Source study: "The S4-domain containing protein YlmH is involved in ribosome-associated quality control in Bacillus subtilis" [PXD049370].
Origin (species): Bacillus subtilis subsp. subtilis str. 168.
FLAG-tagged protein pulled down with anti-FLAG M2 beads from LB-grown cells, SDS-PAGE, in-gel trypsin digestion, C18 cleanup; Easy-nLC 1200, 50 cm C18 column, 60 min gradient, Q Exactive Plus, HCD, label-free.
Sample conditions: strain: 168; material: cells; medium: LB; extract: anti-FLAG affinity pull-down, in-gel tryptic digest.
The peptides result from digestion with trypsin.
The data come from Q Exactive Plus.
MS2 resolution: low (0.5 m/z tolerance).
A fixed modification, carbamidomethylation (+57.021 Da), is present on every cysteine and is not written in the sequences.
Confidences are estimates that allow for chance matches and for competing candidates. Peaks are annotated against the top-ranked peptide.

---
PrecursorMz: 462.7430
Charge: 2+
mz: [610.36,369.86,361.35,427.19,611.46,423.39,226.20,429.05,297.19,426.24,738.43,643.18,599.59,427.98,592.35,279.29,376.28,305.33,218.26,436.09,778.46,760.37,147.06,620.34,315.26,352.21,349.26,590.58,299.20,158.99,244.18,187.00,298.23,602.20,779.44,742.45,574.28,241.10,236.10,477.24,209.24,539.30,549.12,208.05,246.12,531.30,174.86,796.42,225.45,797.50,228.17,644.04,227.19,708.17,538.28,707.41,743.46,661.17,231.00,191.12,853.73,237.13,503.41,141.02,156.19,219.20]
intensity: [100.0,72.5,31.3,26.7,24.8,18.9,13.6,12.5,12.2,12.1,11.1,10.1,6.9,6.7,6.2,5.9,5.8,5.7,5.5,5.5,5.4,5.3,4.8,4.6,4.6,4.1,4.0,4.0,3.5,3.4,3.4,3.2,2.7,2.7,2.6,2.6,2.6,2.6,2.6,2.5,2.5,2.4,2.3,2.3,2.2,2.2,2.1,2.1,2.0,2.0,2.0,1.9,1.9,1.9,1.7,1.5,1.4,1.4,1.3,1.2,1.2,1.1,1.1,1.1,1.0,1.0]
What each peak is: 147.06: y_1; 218.26: y_2; 305.33: y_3; 376.28: y_4; 610.36: y_6; 738.43: y_7; 369.86: y_7^2; 427.19: y_8^2; 315.26: b_3; 620.34: b_6; 707.41: b_7; 778.46: b_8; 297.19: b_3-18; 531.30: b_5-18; 760.37: b_8-18; 611.46: y_6 isotope; 779.44: b_8 isotope
Possible sequences:
- AN[Deamidated]KFSASAK, very high
Mods: deamidation on N2; Calculated monoisotopic mass: 923.4712 Da; Mass error: +0.2 ppm; Protein's organism: Bacillus subtilis; Neutral mass: 923.471 Da; Order not shown by the fragments: F4-S5